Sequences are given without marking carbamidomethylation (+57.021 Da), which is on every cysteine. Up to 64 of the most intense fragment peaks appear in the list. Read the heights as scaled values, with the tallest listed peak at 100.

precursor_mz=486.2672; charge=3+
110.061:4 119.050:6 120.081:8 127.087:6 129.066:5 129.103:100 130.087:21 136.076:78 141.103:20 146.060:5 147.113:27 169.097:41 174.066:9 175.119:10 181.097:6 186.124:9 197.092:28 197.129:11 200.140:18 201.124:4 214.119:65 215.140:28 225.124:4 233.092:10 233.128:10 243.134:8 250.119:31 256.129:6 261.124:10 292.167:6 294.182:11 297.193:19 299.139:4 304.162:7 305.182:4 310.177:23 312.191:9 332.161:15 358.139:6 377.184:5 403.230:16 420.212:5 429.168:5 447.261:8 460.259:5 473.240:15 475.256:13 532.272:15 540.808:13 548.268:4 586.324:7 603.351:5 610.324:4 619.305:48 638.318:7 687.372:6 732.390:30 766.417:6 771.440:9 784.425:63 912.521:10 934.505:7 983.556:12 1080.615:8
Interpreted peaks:
| m/z | ion |
|---|---|
| 147.113 | y1 +K |
| 310.177 | y2 +Y |
| 473.240 | y3 +Y |
| 586.324 | y4 +L |
| 687.372 | y5 +T |
| 784.425 | y6 +P |
| 912.521 | y7 +K |
| 983.556 | y8 +A |
| 1080.615 | y9 +P |
| 540.808 | y9++ |
| 214.119 | b2 +VN |
| 377.184 | b3 +Y |
| 129.103 | y1-H2O |
| 130.087 | y1-NH3 |
| 292.167 | y2-H2O |
| 766.417 | y6-H2O |
| 197.092 | b2-NH3 |
| 186.124 | a2 |
| 294.182 | PTL-H2O internal |
| 297.193 | PAK internal |
| 312.191 | PTL internal |
| 332.161 | YPA internal |
| 460.259 | YPAK internal |
| 475.256 | PTLY internal |
| 638.318 | PTLYY internal |
| 136.076 | imm(Y) |
Leading candidate: VNYPAKPTLYYK
Confidence in the match: 0.99
Alternative assignments: none found
Theoretical neutral mass: 1455.7762 Da; Error: +2.4 ppm; Intensity explained: 57%; Protein: Beta-2-glycoprotein 1 (APOH, P02749); Location: 216-227; Order not fixed by the main ion series: V1-N2

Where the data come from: The origin of the sample is Homo sapiens. Ions fragmented via HCD.